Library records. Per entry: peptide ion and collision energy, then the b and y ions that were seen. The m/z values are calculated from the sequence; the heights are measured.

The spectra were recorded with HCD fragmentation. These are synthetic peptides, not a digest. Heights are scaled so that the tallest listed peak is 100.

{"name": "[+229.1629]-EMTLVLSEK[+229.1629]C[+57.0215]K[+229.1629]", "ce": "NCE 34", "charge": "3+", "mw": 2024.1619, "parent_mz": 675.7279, "Mz": [359.213, 376.276, 447.286, 490.253, 511.807, 536.306, 555.323, 591.301, 611.865, 661.399, 704.385, 717.941, 745.439, 768.465, 803.453, 825.454, 833.985, 916.538, 1003.570, 1022.607, 1109.639, 1132.612, 1222.723], "h": [88, 50, 88, 38, 19, 44, 62, 44, 81, 100, 81, 44, 31, 56, 75, 19, 69, 25, 6, 6, 25, 6, 12], "assignment": ["b1", "y1", "y3^2+", "b2", "y4^2+", "y2", "y5^2+", "b3", "y6^2+", "y7^2+", "b4", "y8^2+", "b9^2+", "y9^2+", "b5", "b10^2+", "y10^2+", "b6", "b7", "y4", "y5", "b8", "y6"]}

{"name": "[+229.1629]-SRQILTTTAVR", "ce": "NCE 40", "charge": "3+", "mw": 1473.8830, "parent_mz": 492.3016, "Mz": [175.119, 237.155, 274.187, 301.185, 317.202, 345.224, 357.727, 414.269, 446.272, 464.793, 473.303, 515.316, 547.320, 565.840, 579.851, 601.362, 648.367, 714.446, 761.452, 827.530, 874.536, 1002.594, 1029.625, 1130.673, 1201.710], "h": [100, 33, 5, 25, 7, 13, 13, 15, 23, 17, 26, 26, 40, 40, 8, 21, 69, 4, 41, 2, 14, 13, 2, 3, 2], "assignment": ["y1", "b2^2+", "y2", "b3^2+", "b1", "y3", "b4^2+", "b5^2+", "y4", "b6^2+", "b2", "b7^2+", "y5", "b8^2+", "y10^2+", "b3", "y6", "b4", "y7", "b5", "y8", "y9", "b7", "b8", "b9"]}

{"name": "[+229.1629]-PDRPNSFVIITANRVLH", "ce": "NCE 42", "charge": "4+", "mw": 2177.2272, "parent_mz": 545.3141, "Mz": [156.077, 269.161, 299.679, 355.209, 368.229, 405.227, 405.733, 442.250, 448.743, 462.275, 522.277, 524.330, 571.811, 598.351, 604.342, 628.353, 637.365, 638.373, 684.896, 685.401, 709.410, 735.419, 810.458, 827.959, 896.479, 923.542, 1036.626, 1043.547, 1142.616, 1255.700], "h": [100, 10, 4, 1, 2, 5, 4, 12, 27, 1, 78, 2, 85, 3, 16, 37, 8, 10, 7, 5, 15, 4, 29, 3, 2, 9, 2, 6, 7, 2], "assignment": ["y1", "y2", "b3^2+", "y6^2+", "y3", "b5^2+", "y7^2+", "b2", "b6^2+", "y8^2+", "b7^2+", "y4", "b8^2+", "b3", "b14^3+", "b9^2+", "b15^3+", "y5", "b10^2+", "y12^2+", "y6", "b11^2+", "y7", "b13^2+", "b6", "y8", "y9", "b7", "b8", "b9"]}

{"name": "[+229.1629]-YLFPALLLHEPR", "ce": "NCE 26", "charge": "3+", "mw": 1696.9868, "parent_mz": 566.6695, "Mz": [175.119, 269.640, 272.172, 326.182, 382.724, 393.234, 401.214, 439.266, 506.318, 523.311, 538.273, 596.846, 649.397, 651.357, 653.386, 713.918, 764.441, 821.476, 877.525, 934.560, 948.562, 1045.615, 1047.644, 1160.728], "h": [4, 30, 79, 29, 21, 2, 22, 17, 14, 18, 100, 1, 21, 68, 51, 78, 45, 78, 15, 61, 8, 5, 28, 16], "assignment": ["y1", "y4^2+", "y2", "y5^2+", "y6^2+", "b1", "y3", "y7^2+", "b2", "y9^2+", "y4", "y10^2+", "b9^2+", "y5", "b3", "b10^2+", "y6", "b5", "y7", "b6", "y8", "y9", "b7", "b8"]}

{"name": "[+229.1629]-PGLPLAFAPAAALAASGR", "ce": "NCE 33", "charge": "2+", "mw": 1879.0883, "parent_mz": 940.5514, "Mz": [175.119, 319.172, 384.244, 390.210, 461.247, 497.328, 574.331, 594.381, 645.368, 692.391, 707.465, 778.502, 884.495, 925.571, 955.532, 996.608, 1102.600, 1164.698, 1173.637, 1235.735, 1286.722, 1383.774, 1419.856, 1490.893, 1496.858, 1553.880], "h": [4, 2, 20, 2, 2, 100, 2, 2, 1, 1, 12, 12, 15, 12, 11, 16, 10, 1, 10, 1, 3, 57, 2, 1, 2, 2], "assignment": ["y1", "y3", "b2", "y4", "y5", "b3", "y6", "b4", "y7", "y15^2+", "b5", "b6", "y10", "b7", "y11", "b8", "y12", "b10", "y13", "b11", "y14", "y15", "b13", "b14", "y16", "y17"]}

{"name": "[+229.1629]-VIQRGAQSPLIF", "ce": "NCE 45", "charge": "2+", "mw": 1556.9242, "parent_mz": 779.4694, "Mz": [166.086, 279.170, 329.239, 392.254, 427.774, 442.323, 489.307, 491.803, 535.319, 570.381, 583.846, 640.388, 726.482, 783.504, 854.541, 982.600, 988.557, 1069.632, 1166.684, 1229.700, 1279.768], "h": [15, 15, 100, 11, 15, 64, 4, 49, 49, 44, 33, 11, 7, 5, 16, 9, 1, 9, 2, 4, 2], "assignment": ["y1", "y2", "b1", "y3", "b6^2+", "b2", "y4", "b7^2+", "b8^2+", "b3", "b9^2+", "b10^2+", "b4", "b5", "b6", "b7", "y9", "b8", "b9", "y11", "b10"]}

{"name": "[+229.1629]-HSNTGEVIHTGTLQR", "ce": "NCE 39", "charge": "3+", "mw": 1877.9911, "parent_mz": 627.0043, "Mz": [175.119, 284.656, 335.180, 363.690, 367.229, 406.722, 428.212, 454.261, 477.746, 568.304, 574.331, 669.352, 675.378, 726.373, 812.437, 855.416, 925.521, 954.484, 1067.568], "h": [34, 17, 13, 29, 25, 24, 78, 24, 17, 13, 53, 14, 98, 20, 90, 100, 24, 60, 24], "assignment": ["y1", "b3^2+", "b4^2+", "b5^2+", "b1", "y7^2+", "b6^2+", "b2", "b7^2+", "b3", "y5", "b4", "y6", "b5", "y7", "b6", "y8", "b7", "b8"]}